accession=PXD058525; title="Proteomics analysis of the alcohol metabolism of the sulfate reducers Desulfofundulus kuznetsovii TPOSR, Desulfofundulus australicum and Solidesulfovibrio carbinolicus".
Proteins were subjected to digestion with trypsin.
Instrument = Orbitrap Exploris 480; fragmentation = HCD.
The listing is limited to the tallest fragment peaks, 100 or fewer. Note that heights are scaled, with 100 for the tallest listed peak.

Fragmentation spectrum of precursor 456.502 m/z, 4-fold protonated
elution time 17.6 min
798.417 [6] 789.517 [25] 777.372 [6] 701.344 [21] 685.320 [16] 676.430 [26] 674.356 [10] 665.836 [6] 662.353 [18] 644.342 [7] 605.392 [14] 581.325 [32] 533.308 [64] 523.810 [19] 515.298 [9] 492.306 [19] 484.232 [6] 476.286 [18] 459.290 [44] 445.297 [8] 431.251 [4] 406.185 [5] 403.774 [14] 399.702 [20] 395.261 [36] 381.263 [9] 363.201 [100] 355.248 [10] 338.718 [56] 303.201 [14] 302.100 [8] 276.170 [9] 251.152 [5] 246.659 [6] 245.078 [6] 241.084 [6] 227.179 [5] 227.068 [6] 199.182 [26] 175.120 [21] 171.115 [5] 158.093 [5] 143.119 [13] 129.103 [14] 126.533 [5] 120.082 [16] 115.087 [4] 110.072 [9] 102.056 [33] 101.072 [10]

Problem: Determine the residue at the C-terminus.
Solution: Arginine (R).

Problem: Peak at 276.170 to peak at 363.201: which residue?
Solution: With a residue mass of 87.032, serine (S) matches the gap of 87.031.

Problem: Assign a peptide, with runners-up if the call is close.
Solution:
1. RVVHLALQEDEGISTR - 99%

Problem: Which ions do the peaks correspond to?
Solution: 101.072 = Q immonium, 102.056 = E immonium, 110.072 = H immonium, 120.082 = b2-NH3++, 143.119 = internal GI-CO, 158.093 = y1-NH3, 171.115 = internal GI, 175.120 = y1, 227.068 = internal ED-H2O, 245.078 = internal ED, 246.659 = b4++, 251.152 = internal HL, 276.170 = y2, 302.100 = internal DEG, 303.201 = b5++, 338.718 = b6++, 355.248 = b3, 363.201 = y3, 395.261 = b7++, 459.290 = b8++, 476.286 = y4, 492.306 = b4, 515.298 = y5-H2O, 523.810 = b9++, 533.308 = y5, 581.325 = b10++, 605.392 = b5, 644.342 = y6-H2O, 662.353 = y6, 674.356 = b12++, 676.430 = b6, 777.372 = y7, 789.517 = b7

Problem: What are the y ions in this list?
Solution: y1, y2, y3, y4, y5, y6 and y7.

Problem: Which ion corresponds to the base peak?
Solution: You are looking at y3 at m/z 363.201, which corresponds to the last 3 residues (STR), charge 1+.

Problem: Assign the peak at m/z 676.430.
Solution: m/z 676.430 is identified as b6, representing the first 6 residues (RVVHLA), charge 1+.

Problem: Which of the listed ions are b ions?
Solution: b3, b4, b5, b6, b7, b8, b9, b10 and b12.